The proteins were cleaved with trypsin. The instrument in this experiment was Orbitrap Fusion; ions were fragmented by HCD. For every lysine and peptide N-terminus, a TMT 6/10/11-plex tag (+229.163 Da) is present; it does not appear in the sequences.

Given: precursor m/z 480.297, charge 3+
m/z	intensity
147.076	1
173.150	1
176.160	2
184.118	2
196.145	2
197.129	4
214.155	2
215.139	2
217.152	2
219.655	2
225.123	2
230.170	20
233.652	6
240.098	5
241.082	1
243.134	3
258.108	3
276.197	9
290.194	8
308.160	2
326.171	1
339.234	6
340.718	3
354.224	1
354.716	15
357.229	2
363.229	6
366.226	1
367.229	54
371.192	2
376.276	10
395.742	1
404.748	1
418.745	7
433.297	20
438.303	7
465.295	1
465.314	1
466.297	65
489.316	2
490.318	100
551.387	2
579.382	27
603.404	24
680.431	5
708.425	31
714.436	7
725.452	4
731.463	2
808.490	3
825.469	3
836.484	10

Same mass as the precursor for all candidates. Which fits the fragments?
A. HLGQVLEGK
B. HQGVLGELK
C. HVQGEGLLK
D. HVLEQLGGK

Answer: D
A count of matched b and y ions gives 5 for A, 3 for B, 5 for C and 16 for D.

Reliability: very high
Fragment annotation:
* 184.118 = b1²⁺
* 215.139 = int. LE-CO
* 217.152 = y2²⁺
* 225.123 = int. LE-H2O
* 230.170 = intact tag
* 233.652 = b2²⁺
* 240.098 = int. EQ-H2O
* 243.134 = int. LE
* 258.108 = int. EQ
* 290.194 = b3²⁺
* 339.234 = a1
* 354.716 = b4²⁺
* 367.229 = b1
* 371.192 = int. LEQ
* 376.276 = y1
* 418.745 = b5²⁺
* 433.297 = y2
* 438.303 = a2
* 466.297 = b2
* 490.318 = y3
* 551.387 = a3
* 579.382 = b3
* 603.404 = y4
* 680.431 = a4
* 708.425 = b4
* 714.436 = y5-NH3
* 731.463 = y5
* 808.490 = a5
* 836.484 = b5